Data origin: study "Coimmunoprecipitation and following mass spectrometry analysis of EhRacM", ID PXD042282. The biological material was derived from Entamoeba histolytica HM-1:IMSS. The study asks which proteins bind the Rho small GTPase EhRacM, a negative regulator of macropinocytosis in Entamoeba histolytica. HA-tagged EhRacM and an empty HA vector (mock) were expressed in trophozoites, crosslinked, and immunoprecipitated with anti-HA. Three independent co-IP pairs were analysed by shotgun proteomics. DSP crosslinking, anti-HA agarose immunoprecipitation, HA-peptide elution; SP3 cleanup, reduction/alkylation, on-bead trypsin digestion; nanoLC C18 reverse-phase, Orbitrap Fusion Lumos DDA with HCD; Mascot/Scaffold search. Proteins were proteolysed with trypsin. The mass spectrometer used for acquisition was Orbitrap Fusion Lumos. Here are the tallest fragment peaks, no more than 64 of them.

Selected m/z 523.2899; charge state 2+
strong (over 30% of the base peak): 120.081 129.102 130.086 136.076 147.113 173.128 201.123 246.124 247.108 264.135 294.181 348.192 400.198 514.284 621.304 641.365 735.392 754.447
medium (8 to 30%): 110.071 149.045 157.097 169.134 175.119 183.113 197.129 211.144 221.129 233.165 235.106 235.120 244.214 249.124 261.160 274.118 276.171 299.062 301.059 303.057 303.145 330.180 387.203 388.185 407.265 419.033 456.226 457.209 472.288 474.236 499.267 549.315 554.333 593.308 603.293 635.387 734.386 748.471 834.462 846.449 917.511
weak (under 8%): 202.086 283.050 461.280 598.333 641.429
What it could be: {"QYLSFIFK": "99%"}
Mods: none | Molecular formula: C53H76N10O12 | Theoretical neutral mass: 1044.5644 Da | Precursor mass error: +0.8 ppm | Backbone bonds with an ion: 7 of 7 | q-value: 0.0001 | Observed mass: 1044.565 Da | Order not fixed by the main ion series: none
Explained peaks: 120.081 immonium F, 129.102 y1-H2O, 130.086 y1-NH3, 136.076 immonium Y, 147.113 y1, 173.128 int. LS-CO, 183.113 int. LS-H2O, 201.123 int. LS, 233.165 int. FI-CO, 235.106 int. SF, 261.160 int. FI, 264.135 a2, 274.118 b2-H2O, 276.171 y2-H2O, 294.181 y2, 330.180 int. LSF-H2O, 348.192 int. LSF, 387.203 b3-H2O, 388.185 b3-NH3, 407.265 y3, 474.236 b4-H2O, 514.284 precursor-H2O++, 554.333 y4, 621.304 b5-H2O, 641.365 y5, 734.386 b6-H2O, 754.447 y6, 917.511 y7